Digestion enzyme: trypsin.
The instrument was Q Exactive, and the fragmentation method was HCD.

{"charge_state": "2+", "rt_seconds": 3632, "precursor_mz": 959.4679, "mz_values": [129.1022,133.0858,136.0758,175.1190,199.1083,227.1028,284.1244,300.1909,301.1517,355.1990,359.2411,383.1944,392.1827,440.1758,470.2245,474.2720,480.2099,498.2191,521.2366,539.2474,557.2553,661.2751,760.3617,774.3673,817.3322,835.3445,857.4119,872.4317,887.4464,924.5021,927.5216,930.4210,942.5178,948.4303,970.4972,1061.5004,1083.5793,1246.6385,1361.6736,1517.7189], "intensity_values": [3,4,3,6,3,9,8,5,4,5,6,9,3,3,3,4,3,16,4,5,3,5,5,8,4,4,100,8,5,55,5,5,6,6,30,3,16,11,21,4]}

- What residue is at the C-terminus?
  Arginine, written R.

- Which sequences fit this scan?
  SSPEGVDYIIPGNDDAIR [99%]

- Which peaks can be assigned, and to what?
  y1: 175.1190
y3: 359.2411
y4: 474.2720
y7: 760.3617
y8: 857.4119
y9: 970.4972
y10: 1083.5793
y11: 1246.6385
y12: 1361.6736
y16^2+: 872.4317
b6: 557.2553
b8: 835.3445
b9: 948.4303
b10: 1061.5004
b5-H2O: 440.1758
b6-H2O: 539.2474
b8-H2O: 817.3322
b9-H2O: 930.4210
int PE-CO: 199.1083
int PE: 227.1028
int PEG: 284.1244
int PEGV: 383.1944
int DYI: 392.1827
int PEGVD: 498.2191
immonium Y: 136.0758